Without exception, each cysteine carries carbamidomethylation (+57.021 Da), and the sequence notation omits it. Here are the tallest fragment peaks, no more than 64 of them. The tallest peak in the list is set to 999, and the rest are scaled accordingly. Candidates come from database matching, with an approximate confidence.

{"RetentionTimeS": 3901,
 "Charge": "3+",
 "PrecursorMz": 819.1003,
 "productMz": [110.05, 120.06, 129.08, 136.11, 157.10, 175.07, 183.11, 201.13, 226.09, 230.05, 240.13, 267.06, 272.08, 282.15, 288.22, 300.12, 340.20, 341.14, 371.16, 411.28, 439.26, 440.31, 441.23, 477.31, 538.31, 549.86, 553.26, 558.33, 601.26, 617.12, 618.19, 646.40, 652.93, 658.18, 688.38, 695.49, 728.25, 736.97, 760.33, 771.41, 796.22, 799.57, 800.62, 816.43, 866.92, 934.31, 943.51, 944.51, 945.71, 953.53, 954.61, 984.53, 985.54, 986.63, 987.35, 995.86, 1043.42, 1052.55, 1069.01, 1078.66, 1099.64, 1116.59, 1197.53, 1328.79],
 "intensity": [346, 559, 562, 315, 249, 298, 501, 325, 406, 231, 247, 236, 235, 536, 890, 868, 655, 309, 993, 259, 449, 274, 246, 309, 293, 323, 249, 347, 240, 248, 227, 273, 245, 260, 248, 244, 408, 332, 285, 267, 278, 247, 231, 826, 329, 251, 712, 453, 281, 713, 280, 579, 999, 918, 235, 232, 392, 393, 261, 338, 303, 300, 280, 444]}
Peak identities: 175.07 y1 +R; 288.22 y2 +L; 816.43 y7; 953.53 y8 +H; 1052.55 y9 +V; 1328.79 y11 +YI; 658.18 y17+++; 1043.42 y18++ +L; 1078.66 y19++ +A; 201.13 b2 +(ac)-AS; 300.12 b3 +V; 371.16 b4 +A; 771.41 b8; 157.10 y1-H2O; 183.11 b2-H2O; 282.15 b3-H2O; 553.26 b6-H2O; 272.08 a3; 110.05 immonium H; 136.11 immonium Y; 954.61 y8 isotope
Best hit: (ac)-ASVALSEAEKVYIVHGVQEDLR
Confidence: 99%
Runners-up: none close
PTMs: acetylation on the N-terminus
Formula: C108H175N29O36
Monoisotopic mass: 2454.2755 Da
Precursor mass error: +1.5 ppm
Backbone bonds with an ion: 11 of 21
From protein: Exosome complex exonuclease RRP42 (Exosc7, Q9D0M0)
Taxon: Mus musculus
Measured neutral mass: 2454.279 Da
Residues the ladder does not order: A1-S2, S6-A8, E9-V11, Y12-I13, G16-D20

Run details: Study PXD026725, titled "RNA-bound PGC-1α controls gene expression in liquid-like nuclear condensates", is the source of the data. Sample: Mus musculus. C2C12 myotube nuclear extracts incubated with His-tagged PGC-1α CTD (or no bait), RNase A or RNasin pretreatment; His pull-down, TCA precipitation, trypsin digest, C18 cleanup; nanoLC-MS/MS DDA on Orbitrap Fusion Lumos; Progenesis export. The protease here was trypsin. Expect fragment mass errors of up to 0.5 m/z.